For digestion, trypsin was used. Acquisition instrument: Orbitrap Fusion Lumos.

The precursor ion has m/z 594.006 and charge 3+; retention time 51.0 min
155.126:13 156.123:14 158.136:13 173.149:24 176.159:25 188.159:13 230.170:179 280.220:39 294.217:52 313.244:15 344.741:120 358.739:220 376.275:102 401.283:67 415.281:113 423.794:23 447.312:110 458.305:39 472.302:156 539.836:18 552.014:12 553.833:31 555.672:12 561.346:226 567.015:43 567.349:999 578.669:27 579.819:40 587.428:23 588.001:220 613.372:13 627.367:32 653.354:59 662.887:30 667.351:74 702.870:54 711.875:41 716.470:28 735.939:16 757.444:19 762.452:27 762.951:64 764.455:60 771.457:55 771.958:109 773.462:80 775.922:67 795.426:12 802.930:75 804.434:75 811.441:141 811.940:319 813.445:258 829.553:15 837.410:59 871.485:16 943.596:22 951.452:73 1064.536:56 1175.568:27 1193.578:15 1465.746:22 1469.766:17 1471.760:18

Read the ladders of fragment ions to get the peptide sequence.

With a charge of 3+, the precursor at m/z 594.006 amounts to 1778.996 Da as a neutral molecule.

y ions: C-terminus first, starting mass water plus a proton (19.018):
y1 376.275: +357.257 = K(+229.16)
y2 447.312: +71.037 = A
y ion 837.410: +390.098 = an open gap
y ion 951.452: +114.042 = N
y ion 1064.536: +113.084 = L/I
y ion 1193.578: +129.042 = E
From the last y ion to the whole peptide (MH+): 586.43 = K(+229.16) with the terminal +229.16

b ions in order from the N-terminus, measured from a proton (1.007):
b1 587.428: +586.421 = K(+229.16) with the terminal +229.16
b2 716.470: +129.042 = E
b3 829.553: +113.083 = L/I
b4 943.596: +114.043 = N

Reading, N- to C-terminus: [TMT6plex]-K[TMT6plex]ELN<gap 390.098>AK[TMT6plex] (unresolved stretches are given as masses). Each L may be isoleucine.

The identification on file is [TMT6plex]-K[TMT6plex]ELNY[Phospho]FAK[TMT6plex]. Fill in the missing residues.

The gap of 390.098 is Y[Phospho]F, calculated 390.098.
Total: 1778.994 Da calculated, 1778.996 Da from the precursor.

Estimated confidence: 0.99
Assigned peaks:
intact tag 230.170
b1²⁺ 294.217
b2²⁺ 358.739
y1 376.275
b3²⁺ 415.281
y2 447.312
b4²⁺ 472.302
prec-H3PO4³⁺ 561.346
b1 587.428
prec-H2O³⁺ 588.001
b6²⁺ 667.351
b7²⁺ 702.870
b2 716.470
b3 829.553
y4 837.410
b4 943.596
y5 951.452
y6 1064.536
y7-H2O 1175.568
y7 1193.578